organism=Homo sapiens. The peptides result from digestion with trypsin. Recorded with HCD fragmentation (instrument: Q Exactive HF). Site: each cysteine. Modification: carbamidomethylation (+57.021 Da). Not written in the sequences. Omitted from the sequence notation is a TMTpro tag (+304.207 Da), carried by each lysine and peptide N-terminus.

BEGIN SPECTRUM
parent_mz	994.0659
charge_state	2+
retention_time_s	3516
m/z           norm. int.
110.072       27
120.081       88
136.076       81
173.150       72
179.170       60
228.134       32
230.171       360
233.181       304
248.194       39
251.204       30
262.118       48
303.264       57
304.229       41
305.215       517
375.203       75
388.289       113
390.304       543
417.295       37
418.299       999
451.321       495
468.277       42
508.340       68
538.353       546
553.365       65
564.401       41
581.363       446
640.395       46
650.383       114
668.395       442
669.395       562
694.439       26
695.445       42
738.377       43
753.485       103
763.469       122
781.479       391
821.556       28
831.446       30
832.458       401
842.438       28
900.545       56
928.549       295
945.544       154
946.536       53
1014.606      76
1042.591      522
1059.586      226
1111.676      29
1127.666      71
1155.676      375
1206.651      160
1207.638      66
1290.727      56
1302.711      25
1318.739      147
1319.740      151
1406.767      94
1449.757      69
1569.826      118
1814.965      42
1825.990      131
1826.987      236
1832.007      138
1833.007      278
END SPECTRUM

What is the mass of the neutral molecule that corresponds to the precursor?
Applying (m/z − 1.00728) × 2 yields 1986.117 Da.

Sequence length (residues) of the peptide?
The peptide is 11 residues long.

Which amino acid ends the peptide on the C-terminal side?
K, lysine.

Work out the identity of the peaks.
120.081: imm. F | 136.076: imm. Y | 228.134: int NL | 262.118: int FN | 305.215: intact tag | 375.203: int LFN | 390.304: a1 | 418.299: b1 | 451.321: y1 | 538.353: y2 | 553.365: a2 | 581.363: b2 | 640.395: a3 | 650.383: b3-H2O | 668.395: b3 | 669.395: y3 | 753.485: a4 | 763.469: b4-H2O | 781.479: b4 | 832.458: y4 | 928.549: b5 | 945.544: y5 | 1042.591: b6 | 1059.586: y6 | 1155.676: b7 | 1206.651: y7 | 1302.711: y8-NH3 | 1318.739: b8 | 1319.740: y8 | 1406.767: y9 | 1569.826: y10

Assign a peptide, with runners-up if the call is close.
IYSLFNLYMSK
ID confidence: 99%